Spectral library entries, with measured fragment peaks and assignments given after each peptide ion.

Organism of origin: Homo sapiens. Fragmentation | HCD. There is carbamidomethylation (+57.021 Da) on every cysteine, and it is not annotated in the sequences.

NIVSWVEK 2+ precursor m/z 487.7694
110.072 | 0.099
120.081 | 0.366
129.103 | 0.128 y1-18
130.066 | 0.045
130.087 | 0.084 y1-17
136.076 | 0.128
141.103 | 0.135
147.113 | 0.119 y1
155.118 | 0.195
159.092 | 0.194 imm(W)
173.129 | 0.113
175.120 | 0.059
183.114 | 0.175
199.181 | 0.067
200.140 | 1.000 a2
201.124 | 0.082 int. VE-28
228.135 | 0.188 b2
229.119 | 0.042 int. VE
233.165 | 0.116
258.143 | 0.093 y2-18
265.155 | 0.046
274.119 | 0.088 int. SW
276.156 | 0.123 y2
288.204 | 0.039
355.176 | 0.105 int. VSW-18
373.188 | 0.107 int. VSW
375.225 | 0.114 y3
470.744 | 0.040
477.244 | 0.046
546.302 | 0.066
561.303 | 0.075 y4
648.336 | 0.211 y5
659.383 | 0.058
696.314 | 0.052
714.327 | 0.049
747.404 | 0.467 y6
827.409 | 0.041
850.457 | 0.043
870.471 | 0.060
949.520 | 0.050
Match confidence: very high